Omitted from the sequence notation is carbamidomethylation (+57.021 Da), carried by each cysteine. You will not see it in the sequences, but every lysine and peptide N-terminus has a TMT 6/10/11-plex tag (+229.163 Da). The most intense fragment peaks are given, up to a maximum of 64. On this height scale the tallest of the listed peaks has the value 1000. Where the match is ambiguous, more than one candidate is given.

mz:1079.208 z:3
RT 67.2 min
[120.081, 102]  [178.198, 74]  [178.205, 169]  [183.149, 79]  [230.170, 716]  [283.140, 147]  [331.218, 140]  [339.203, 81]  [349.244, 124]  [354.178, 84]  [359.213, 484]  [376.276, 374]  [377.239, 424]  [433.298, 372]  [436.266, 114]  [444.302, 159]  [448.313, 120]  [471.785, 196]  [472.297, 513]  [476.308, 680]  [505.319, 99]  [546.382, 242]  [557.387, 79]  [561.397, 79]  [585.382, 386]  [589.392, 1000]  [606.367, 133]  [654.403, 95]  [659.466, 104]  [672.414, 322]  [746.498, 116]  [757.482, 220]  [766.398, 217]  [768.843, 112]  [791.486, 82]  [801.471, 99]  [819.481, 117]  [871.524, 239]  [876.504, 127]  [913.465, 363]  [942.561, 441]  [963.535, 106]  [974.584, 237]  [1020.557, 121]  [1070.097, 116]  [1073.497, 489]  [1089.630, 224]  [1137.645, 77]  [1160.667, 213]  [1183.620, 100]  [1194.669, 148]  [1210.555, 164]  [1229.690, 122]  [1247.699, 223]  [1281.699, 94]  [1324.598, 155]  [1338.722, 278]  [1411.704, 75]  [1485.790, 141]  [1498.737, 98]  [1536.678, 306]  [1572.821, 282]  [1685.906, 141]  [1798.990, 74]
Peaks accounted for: 376.276 = y1; 505.319 = y2; 606.367 = y3; 766.398 = y4; 913.465 = y5; 1073.497 = y6; 1210.555 = y7; 1324.598 = y8; 1536.678 = y10; 768.843 = y10 2+; 377.239 = b1; 476.308 = b2; 589.392 = b3; 757.482 = b5; 871.524 = b6; 942.561 = b7; 1089.630 = b8; 1160.667 = b9; 1247.699 = b10; 1229.690 = b10-H2O; 349.244 = a1; 448.313 = a2; 561.397 = a3; 283.140 = internal PAN; 339.203 = internal PLQ; 354.178 = internal PANA; 120.081 = F immonium; 230.170 = whole tag
Proposed peptides:
  FVLPANAFASPLQNPDNHCFCTEK 0.99
Mods: only the fixed ones
Elemental formula: C139[13C]8H221N35[15N]2O41S2
Theoretical neutral mass: 3234.5996 Da
Share of listed intensity explained: 55%
Bonds covered: 18 of 23
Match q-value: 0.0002
Protein match: Platelet glycoprotein 4 (Cd36, Q08857)
Order not fixed by the main ion series: P4-A5, P11-N14, P15-D16
Another precursor seems to contribute: EIISFGSGYGGNSLLGK [z=2] - 433.298 = y2; 472.297 = b2; 546.382 = y3; 585.382 = b3; 659.466 = y4; 672.414 = b4; 746.498 = y5; 819.481 = b5; 876.504 = b6; 963.535 = b7; 974.584 = y8; 1020.557 = b8; 1137.645 = y9; 1183.620 = b9; 1194.669 = y10; 1281.699 = y11; 1338.722 = y12; 1411.704 = b12; 1485.790 = y13; 1498.737 = b13; 1572.821 = y14; 1685.906 = y15; 1798.990 = y16

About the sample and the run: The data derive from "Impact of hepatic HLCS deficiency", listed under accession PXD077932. organism=Mus musculus. The sample: run type: fraction series; material: liver; genotype: Hlcs floxed; time: 24 h fasted; tmt mix: eGFP-injected control and iCre-injected Hlcs liver knockout; fraction: 12. Enzyme: trypsin. The fragmentation method was HCD, and the measurements were made on Orbitrap Fusion Lumos.